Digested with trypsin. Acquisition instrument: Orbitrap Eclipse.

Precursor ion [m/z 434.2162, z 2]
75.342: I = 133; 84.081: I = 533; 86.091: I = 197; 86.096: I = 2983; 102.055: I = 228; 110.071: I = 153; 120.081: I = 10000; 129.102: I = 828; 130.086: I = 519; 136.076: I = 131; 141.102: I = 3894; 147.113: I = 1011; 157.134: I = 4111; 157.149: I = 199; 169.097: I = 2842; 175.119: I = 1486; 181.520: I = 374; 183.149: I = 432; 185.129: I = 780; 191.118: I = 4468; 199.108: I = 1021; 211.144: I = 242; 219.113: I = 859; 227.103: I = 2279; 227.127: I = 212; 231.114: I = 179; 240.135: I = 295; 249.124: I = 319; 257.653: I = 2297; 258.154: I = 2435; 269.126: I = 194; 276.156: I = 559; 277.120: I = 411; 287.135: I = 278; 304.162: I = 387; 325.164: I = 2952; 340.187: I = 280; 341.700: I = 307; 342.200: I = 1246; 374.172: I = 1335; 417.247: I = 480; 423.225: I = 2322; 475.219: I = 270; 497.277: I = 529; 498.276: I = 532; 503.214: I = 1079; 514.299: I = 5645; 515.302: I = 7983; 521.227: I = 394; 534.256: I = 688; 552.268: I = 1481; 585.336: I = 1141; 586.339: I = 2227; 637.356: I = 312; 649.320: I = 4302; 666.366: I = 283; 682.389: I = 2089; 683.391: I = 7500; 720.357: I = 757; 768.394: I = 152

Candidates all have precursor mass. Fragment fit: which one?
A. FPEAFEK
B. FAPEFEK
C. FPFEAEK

Answer: B, FAPEFEK. The matched b and y ions number 5 for A, 8 for B and 3 for C.

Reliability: 0.99
Fragment annotation:
84.081,imm(K-17)
102.055,imm(E)
120.081,imm(F)
129.102,y1-18
130.086,y1-17
147.113,y1
191.118,a2
219.113,b2
276.156,y2
325.164,y5^2
374.172,internal-PEF
423.225,y3
503.214,internal-PEFE
534.256,y4-18
552.268,y4
649.320,y5
720.357,y6